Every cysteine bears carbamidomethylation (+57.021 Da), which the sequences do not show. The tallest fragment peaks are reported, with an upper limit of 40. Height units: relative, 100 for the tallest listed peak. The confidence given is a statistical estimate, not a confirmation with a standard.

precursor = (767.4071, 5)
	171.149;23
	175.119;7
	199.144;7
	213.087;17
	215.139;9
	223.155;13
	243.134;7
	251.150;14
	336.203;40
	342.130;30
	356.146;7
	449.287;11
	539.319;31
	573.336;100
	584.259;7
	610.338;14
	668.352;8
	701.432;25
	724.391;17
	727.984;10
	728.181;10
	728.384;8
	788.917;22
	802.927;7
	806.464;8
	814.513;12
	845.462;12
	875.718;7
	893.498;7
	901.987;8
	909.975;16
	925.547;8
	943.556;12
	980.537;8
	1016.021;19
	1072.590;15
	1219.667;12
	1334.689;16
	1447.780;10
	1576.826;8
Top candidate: VVHIIQSREPSLKNSNPDEIEIDFET[+27.9949]LKPSTLR (prob. 90%)
Calculated monoisotopic mass: 3832.0007 Da
Precursor mass error: -0.4 ppm
Matched intensity: 82%
Bond coverage: 16 of 32
Protein match: Bromodomain-containing protein 4 (BRD4, O60885)
Position in protein: 633-665
Taxon: Homo sapiens
Precursor neutral mass: 3831.999 Da
Explained peaks:
y1: 175.119
y5: 573.336
y6: 701.432
y7: 814.513
y8: 943.556
y9: 1072.590
y10: 1219.667
y10^2+: 610.338
y11: 1334.689
y12: 1447.780
y12^2+: 724.391
y13: 1576.826
y13^2+: 788.917
y14^2+: 845.462
y15^2+: 909.975
y17^2+: 1016.021
b2: 199.144
b3: 336.203
b4: 449.287
b16^2+: 901.987
y8-H2O: 925.547
a2: 171.149
internal PD: 213.087
internal TL: 215.139
internal HI-CO: 223.155
internal EI: 243.134
internal HI: 251.150
internal PDE: 342.130
internal PDEIE: 584.259

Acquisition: The sample derives from Homo sapiens. Myc-BRD4 immunoprecipitated from transfected HEK293T, SDS-PAGE band excised, in-gel trypsin digestion; nanoLC C18 (50 cm) 180 min gradient on Orbitrap Fusion Lumos, DDA with alternating HCD/ETD. Sample conditions: strain: HEK293T; material: Myc-BRD4 immunoprecipitate gel band; genotype: overexpression of Myc-BRD4. The protease used was trypsin. Acquisition details: instrument Orbitrap Fusion Lumos, fragmentation HCD.